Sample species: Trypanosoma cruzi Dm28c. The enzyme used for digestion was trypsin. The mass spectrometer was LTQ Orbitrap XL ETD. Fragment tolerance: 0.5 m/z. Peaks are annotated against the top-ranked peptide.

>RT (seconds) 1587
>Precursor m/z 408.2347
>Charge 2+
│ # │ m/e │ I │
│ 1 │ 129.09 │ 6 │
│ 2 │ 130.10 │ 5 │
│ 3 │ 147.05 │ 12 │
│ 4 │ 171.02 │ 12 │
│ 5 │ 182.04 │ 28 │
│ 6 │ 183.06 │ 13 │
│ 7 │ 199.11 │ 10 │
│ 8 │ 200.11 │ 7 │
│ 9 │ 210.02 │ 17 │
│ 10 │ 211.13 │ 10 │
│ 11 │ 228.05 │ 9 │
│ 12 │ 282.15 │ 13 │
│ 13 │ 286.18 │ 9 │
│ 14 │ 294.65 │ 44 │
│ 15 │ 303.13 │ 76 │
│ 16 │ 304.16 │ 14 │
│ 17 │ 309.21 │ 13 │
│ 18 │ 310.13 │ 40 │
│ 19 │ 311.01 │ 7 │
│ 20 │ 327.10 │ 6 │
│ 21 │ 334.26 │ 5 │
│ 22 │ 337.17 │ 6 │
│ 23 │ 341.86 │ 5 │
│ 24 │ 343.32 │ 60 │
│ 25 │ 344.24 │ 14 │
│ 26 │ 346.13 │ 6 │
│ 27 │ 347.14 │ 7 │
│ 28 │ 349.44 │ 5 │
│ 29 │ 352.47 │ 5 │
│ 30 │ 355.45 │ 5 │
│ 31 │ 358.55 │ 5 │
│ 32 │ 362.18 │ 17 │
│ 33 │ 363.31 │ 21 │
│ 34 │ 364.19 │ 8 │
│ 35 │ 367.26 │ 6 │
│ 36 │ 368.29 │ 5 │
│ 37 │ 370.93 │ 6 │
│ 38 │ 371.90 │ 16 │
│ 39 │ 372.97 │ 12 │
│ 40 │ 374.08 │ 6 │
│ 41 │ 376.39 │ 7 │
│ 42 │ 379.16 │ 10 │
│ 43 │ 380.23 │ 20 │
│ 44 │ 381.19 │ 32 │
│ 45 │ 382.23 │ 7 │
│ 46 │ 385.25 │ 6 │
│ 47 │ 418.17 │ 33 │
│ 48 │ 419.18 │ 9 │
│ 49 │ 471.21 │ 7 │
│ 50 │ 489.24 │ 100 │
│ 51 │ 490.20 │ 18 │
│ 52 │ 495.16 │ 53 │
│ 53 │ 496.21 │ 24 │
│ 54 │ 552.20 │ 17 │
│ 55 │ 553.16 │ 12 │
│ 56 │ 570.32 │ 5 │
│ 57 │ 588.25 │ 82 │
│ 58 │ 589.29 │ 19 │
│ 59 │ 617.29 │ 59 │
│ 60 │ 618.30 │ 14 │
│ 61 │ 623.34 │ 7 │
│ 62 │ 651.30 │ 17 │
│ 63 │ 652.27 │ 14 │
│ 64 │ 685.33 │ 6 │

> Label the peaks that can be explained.
489.24 y5+ | 588.25 y6+ | 303.13 y3+ | 495.16 b5-H2O+ | 294.65 y6++ | 310.13 b3-NH3+ | 418.17 y4+ | 380.23 b4-H2O+ | 589.29 y6+ isotope | 490.20 y5+ isotope | 651.30 b7-H2O+ | 210.02 b2-H2O+ | 552.20 b6-H2O+ | 309.21 b3-H2O+ | 147.05 y1+ | 228.05 b2+ | 419.18 y4+ isotope | 471.21 y5-H2O+ | 129.09 y1-H2O+ | 327.10 b3+

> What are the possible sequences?
QVVADGVK
Conf.: confident, 99%

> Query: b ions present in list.
b2 and b3.

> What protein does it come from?
Large ribosomal subunit protein uL6 alpha-beta domain-containing protein (ECC02_000339, A0A7J6YML0), residues 152 to 159 (other genes whose proteins hold it: 3).

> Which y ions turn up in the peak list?
y1, y3, y4, y5 and y6.

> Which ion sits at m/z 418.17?
m/z 418.17: y4+, the last 4 residues (DGVK), charge 1+.